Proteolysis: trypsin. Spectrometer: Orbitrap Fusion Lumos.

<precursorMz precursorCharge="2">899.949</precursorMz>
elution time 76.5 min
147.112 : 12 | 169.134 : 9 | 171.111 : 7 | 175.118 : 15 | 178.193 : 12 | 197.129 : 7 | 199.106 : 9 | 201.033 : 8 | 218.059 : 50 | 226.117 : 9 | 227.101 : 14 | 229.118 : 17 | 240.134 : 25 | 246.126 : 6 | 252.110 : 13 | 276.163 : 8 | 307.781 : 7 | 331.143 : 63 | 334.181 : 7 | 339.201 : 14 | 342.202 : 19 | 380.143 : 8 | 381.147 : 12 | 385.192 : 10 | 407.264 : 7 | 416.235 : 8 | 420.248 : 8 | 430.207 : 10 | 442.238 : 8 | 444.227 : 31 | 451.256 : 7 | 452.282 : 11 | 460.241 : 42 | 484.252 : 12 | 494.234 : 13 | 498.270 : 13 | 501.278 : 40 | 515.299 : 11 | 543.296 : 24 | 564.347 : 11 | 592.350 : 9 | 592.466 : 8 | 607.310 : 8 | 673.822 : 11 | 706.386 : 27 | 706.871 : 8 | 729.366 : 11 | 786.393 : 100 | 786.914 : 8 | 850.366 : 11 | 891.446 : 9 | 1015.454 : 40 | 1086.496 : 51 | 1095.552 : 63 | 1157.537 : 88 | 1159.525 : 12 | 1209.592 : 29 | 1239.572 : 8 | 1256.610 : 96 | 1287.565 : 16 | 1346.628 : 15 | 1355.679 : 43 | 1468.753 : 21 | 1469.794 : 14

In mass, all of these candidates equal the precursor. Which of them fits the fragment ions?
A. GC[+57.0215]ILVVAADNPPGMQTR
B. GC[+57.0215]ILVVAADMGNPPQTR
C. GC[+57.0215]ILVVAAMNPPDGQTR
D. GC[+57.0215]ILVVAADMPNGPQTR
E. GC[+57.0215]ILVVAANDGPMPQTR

Answer: E (GC[+57.0215]ILVVAANDGPMPQTR). Totals of matched b and y ions: 13 for A, 13 for B, 12 for C, 13 for D and 15 for E.

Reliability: 0.99
Peak labels:
- 786.393: y7
- 1256.610: y12
- 1157.537: y11
- 331.143: b3
- 1086.496: y10
- 218.059: b2
- 1355.679: y13
- 501.278: y4
- 1015.454: y9
- 444.227: b4
- 543.296: b5
- 1468.753: y14
- 175.118: y1
- 484.252: y4-NH3
- 729.366: y6
- 515.299: a5
- 226.117: int. PQ
- 891.446: prec-NH3^2
- 1239.572: y12-NH3
- 276.163: y2
- 416.235: a4
- 171.111: int. VA